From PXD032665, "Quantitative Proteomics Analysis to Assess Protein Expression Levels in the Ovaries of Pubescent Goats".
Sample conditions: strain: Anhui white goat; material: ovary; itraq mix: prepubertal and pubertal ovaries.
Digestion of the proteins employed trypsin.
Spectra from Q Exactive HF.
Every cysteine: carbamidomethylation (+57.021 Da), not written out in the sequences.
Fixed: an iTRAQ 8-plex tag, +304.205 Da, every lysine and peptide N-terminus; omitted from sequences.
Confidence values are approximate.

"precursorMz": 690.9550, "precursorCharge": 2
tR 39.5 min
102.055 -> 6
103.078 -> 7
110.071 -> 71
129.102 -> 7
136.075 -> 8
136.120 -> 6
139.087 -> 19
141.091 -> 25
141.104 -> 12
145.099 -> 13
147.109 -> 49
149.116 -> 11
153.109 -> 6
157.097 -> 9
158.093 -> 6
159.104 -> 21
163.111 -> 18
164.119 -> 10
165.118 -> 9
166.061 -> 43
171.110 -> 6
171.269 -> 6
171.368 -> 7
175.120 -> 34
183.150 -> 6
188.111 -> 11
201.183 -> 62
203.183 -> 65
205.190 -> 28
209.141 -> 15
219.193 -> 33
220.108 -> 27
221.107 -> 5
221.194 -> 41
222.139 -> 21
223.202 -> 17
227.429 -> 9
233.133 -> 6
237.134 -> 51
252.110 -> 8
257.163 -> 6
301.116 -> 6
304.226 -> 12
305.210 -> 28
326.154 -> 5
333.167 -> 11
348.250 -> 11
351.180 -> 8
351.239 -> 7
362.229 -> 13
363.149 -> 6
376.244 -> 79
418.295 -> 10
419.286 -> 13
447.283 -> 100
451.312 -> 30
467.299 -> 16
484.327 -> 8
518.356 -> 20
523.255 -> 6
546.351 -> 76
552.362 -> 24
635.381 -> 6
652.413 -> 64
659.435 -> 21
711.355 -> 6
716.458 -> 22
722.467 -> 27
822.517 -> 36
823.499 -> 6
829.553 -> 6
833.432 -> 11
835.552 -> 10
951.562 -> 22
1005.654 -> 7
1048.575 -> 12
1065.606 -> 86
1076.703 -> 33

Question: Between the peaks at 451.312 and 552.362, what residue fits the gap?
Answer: The gap amounts to 101.050; the matching residue is threonine (T) at residue mass 101.048.

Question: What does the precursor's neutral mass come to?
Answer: Mass (neutral) 1379.895 Da, computed as (m/z − 1.00728) × 2.

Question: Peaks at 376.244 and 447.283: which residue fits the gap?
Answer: Gap: 71.039 | Match: alanine (A) | Residue mass: 71.037

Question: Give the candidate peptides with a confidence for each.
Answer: AAVIGLTK (0.99)

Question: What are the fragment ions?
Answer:
451.312 y(1)+
552.362 y(2)+
722.467 y(4)+
835.552 y(5)+
1005.654 y(7)+
376.244 b(1)+
447.283 b(2)+
546.351 b(3)+
659.435 b(4)+
716.458 b(5)+
348.250 a(1)+
419.286 a(2)+
518.356 a(3)+
305.210 intact tag

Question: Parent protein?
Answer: Dehydrogenase/reductase SDR family member 6 (BDH2, A0A8C2NV15), residues 152 to 159.

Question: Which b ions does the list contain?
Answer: b1, b2, b3, b4 and b5.